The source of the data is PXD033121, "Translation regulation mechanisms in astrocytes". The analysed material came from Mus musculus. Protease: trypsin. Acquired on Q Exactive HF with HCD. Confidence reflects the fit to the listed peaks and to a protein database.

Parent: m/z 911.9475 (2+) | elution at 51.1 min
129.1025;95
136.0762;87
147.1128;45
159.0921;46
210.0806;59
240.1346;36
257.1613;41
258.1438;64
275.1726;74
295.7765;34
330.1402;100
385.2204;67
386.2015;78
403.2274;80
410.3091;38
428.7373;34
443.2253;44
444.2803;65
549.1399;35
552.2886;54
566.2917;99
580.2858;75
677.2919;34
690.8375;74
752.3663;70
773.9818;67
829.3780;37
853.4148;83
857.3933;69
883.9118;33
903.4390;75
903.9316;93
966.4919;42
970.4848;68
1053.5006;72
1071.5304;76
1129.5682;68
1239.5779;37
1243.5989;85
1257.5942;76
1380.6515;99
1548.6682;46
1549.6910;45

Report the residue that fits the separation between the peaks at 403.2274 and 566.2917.
The gap comes to 163.0643. The residue that fits is tyrosine (Y), residue mass 163.0633.

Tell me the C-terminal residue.
Lysine (K).

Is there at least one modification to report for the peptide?
None.

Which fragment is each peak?
147.11 y1+ +K, 275.17 y2+ +Q, 403.23 y3+ +Q, 566.29 y4+ +Y, 752.37 y5+ +W, 853.41 y6+ +T, 966.49 y7+ +L, 1129.57 y8+ +Y, 1243.60 y9+ +N, 1380.65 y10+ +H, 690.84 y10++, 330.14 b4+, 443.23 b5+ +I, 580.29 b6+ +H, 857.39 b8+ +NY, 970.48 b9+ +L, 1071.53 b10+ +T, 1257.59 b11+ +W, 129.10 y1-H2O+, 257.16 y2-H2O+, 258.14 y2-NH3+, 385.22 y3-H2O+, 386.20 y3-NH3+, 677.29 b7-NH3+, 1053.50 b10-H2O+, 1239.58 b11-H2O+, 552.29 a6+, 903.44 precursor-NH3++, 136.08 imm(Y), 159.09 imm(W)

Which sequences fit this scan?
1) ASGNIHNYLTWYQQK 99%

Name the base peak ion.
Ion: b4+. m/z: 330.1402. Corresponds to the first 4 residues (ASGN), charge 1+.

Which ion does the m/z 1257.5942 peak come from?
That's b11+ at m/z 1257.5942, in other words the first 11 residues (ASGNIHNYLTW), charge 1+.

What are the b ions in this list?
b4, b5, b6, b8, b9, b10 and b11.

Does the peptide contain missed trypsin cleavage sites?
No.